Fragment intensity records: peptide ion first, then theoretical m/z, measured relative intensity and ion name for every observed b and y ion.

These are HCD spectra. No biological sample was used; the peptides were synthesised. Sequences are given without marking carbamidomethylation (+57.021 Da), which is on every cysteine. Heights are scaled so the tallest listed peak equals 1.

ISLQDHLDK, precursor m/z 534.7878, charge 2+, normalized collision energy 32
147.113 0.13 y1 / 201.123 0.39 b2 / 262.140 0.16 y2 / 375.224 0.10 y3 / 378.188 0.06 y6++
434.730 0.29 y7++ / 478.246 0.42 y8++ / 512.283 0.29 y4 / 557.293 0.02 b5 / 627.310 0.33 y5
694.352 0.18 b6 / 755.368 0.41 y6 / 807.436 0.03 b7 / 868.452 0.53 y7 / 922.463 0.06 b8
955.484 1.00 y8

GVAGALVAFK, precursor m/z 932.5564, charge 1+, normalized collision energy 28
147.113 0.09 y1 / 294.181 0.18 y2 / 356.193 0.37 b5 / 365.218 0.57 y3 / 464.287 0.44 y4
469.277 1.00 b6 / 568.345 0.62 b7 / 577.371 0.37 y5 / 639.382 0.51 b8 / 705.429 0.18 y7
776.466 0.30 y8 / 786.451 0.29 b9

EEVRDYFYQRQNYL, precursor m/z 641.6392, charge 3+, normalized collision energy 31
132.102 0.27 y1 / 259.092 0.03 b2 / 295.165 0.15 y2 / 396.680 0.02 b6++ / 409.208 0.01 y3
492.749 0.04 y7++ / 514.262 0.03 b4 / 629.289 0.11 b5 / 693.368 0.12 y5 / 693.826 0.11 b10++
757.855 0.11 b11++ / 783.378 0.02 y11++ / 792.352 0.24 b6 / 814.876 1.00 b12++ / 821.426 0.19 y6
832.913 0.07 y12++ / 896.408 0.20 b13++ / 939.421 0.20 b7 / 984.490 0.14 y7 / 1102.484 0.03 b8
1131.558 0.02 y8

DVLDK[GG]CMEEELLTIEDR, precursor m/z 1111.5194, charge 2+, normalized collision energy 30
175.119 0.23 y1 / 215.103 0.27 b2 / 290.146 0.19 y2 / 328.187 0.08 b3 / 419.188 0.51 y3
443.214 0.07 b4 / 532.273 0.39 y4 / 633.320 1.00 y5 / 685.352 0.16 b5 / 746.404 0.54 y6
845.382 0.08 b6 / 859.488 0.33 y7 / 890.416 0.40 y13++ / 947.930 0.26 y14++ / 976.423 0.11 b7
988.531 0.36 y8 / 1004.472 0.28 y15++ / 1105.465 0.08 b8 / 1117.573 0.44 y9 / 1246.616 0.50 y10
1363.550 0.07 b10 / 1377.657 0.48 y11 / 1476.635 0.09 b11 / 1537.687 0.63 y12 / 1589.719 0.06 b12
1779.825 0.07 y13 / 1894.852 0.08 y14

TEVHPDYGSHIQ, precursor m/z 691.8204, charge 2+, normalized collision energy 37
147.076 1.00 y1 / 231.098 0.98 b2 / 260.160 0.36 y2 / 397.219 0.40 y3 / 458.712 0.12 y8++
467.225 0.80 b4 / 484.251 0.12 y4 / 527.241 0.09 y9++ / 541.273 0.39 y5 / 679.305 0.14 b6
704.336 0.28 y6 / 819.363 0.16 y7 / 842.368 0.11 b7 / 899.389 0.24 b8 / 916.416 1.00 y8
986.421 0.68 b9

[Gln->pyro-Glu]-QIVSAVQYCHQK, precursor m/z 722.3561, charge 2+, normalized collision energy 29
147.113 0.12 y1 / 225.123 0.05 b2 / 275.171 0.18 y2 / 324.192 0.65 b3 / 411.224 0.38 b4
412.230 0.36 y3 / 432.195 0.08 y6++ / 481.729 0.22 y7++ / 482.261 0.43 b5 / 517.248 0.20 y8++
560.764 0.77 y9++ / 572.261 0.36 y4 / 581.329 0.25 b6 / 610.298 0.27 y10++ / 709.388 0.03 b7
735.324 0.75 y5 / 863.383 1.00 y6 / 872.451 0.04 b8 / 962.451 0.82 y7 / 1033.488 0.38 y8
1120.520 0.61 y9 / 1169.541 0.03 b10 / 1219.589 0.04 y10 / 1297.599 0.06 b11

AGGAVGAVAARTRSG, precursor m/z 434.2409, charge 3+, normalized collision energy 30
129.066 0.11 b2 / 186.087 0.19 b3 / 257.124 0.11 b4 / 356.193 0.02 b5 / 409.236 0.02 y8++
444.754 0.07 y9++ / 473.265 1.00 y10++ / 522.799 0.63 y11++ / 558.318 0.14 y12++ / 586.828 0.47 y13++
615.339 0.57 y14++

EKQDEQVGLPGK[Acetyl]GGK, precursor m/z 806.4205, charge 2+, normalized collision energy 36
147.113 0.03 y1 / 204.134 0.03 y2 / 258.145 0.03 b2 / 261.156 0.10 y3 / 386.203 0.07 b3
431.261 0.10 y4 / 488.283 0.12 y5 / 501.230 0.03 b4 / 585.336 1.00 y6 / 755.441 0.27 y8
854.509 0.09 y9 / 982.568 0.02 y10 / 1027.505 0.03 b9 / 1111.611 0.03 y11 / 1226.638 0.03 y12

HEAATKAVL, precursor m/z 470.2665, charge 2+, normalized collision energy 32
132.102 0.11 y1 / 231.170 0.32 y2 / 267.109 1.00 b2 / 319.666 0.12 b6++ / 338.146 0.21 b3
355.185 0.96 b7++ / 404.719 0.61 b8++ / 409.183 0.35 b4 / 430.302 0.07 y4 / 510.231 0.49 b5
531.350 0.07 y5 / 602.387 0.04 y6 / 638.326 0.33 b6 / 673.424 0.15 y7 / 709.363 0.31 b7
802.467 0.11 y8

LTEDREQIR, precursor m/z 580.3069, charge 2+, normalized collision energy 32
175.119 0.46 y1 / 215.139 0.16 b2 / 288.203 0.05 y2 / 351.206 1.00 y5++ / 408.720 0.64 y6++
416.262 0.17 y3 / 436.709 0.03 b7++ / 459.209 0.02 b4 / 473.241 0.07 y7++ / 523.765 0.09 y8++
545.304 0.12 y4 / 615.310 0.05 b5 / 701.405 0.02 y5 / 744.352 0.11 b6 / 872.411 0.21 b7
985.495 0.22 b8

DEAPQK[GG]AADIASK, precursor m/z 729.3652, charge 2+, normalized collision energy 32
147.113 0.05 y1 / 234.145 0.13 y2 / 245.077 0.30 b2 / 305.182 0.11 y3 / 316.114 0.05 b3
418.266 0.10 y4 / 523.285 0.02 y9++ / 533.293 0.05 y5 / 571.812 1.00 y10++ / 604.330 0.08 y6
607.330 0.21 y11++ / 675.367 0.16 y7 / 783.363 0.01 b6 / 917.505 0.15 y8 / 1040.464 0.02 b9
1045.564 0.04 y9 / 1142.616 0.23 y10 / 1213.654 0.03 y11

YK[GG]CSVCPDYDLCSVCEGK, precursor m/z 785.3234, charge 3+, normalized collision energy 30
136.074 0.43 imm. Y / 147.113 0.08 y1 / 204.134 0.27 y2 / 333.177 0.14 y3 / 406.208 0.16 b2
420.173 0.07 y7++ / 493.208 0.67 y4 / 562.729 0.05 b8++ / 566.239 0.19 b3 / 592.276 0.26 y5
653.271 0.14 b4 / 679.308 0.56 y6 / 721.800 0.27 y12++ / 752.340 0.68 b5 / 801.815 0.17 y13++
839.339 1.00 y7 / 912.370 0.61 b6 / 952.423 0.51 y8 / 1067.450 0.54 y9 / 1124.450 0.12 b8
1230.513 0.25 y10 / 1345.540 0.14 y11 / 1442.593 0.21 y12

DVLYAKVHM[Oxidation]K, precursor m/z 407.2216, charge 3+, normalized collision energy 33
147.113 0.84 y1 / 215.103 0.39 b2 / 294.148 0.35 y2 / 329.689 0.19 y5++ / 365.207 0.52 y6++
431.207 0.29 y3 / 446.739 1.00 y7++ / 503.281 0.71 y8++ / 530.276 0.29 y4 / 552.815 0.03 y9++
658.370 0.26 y5 / 729.408 0.65 y6 / 892.471 0.13 y7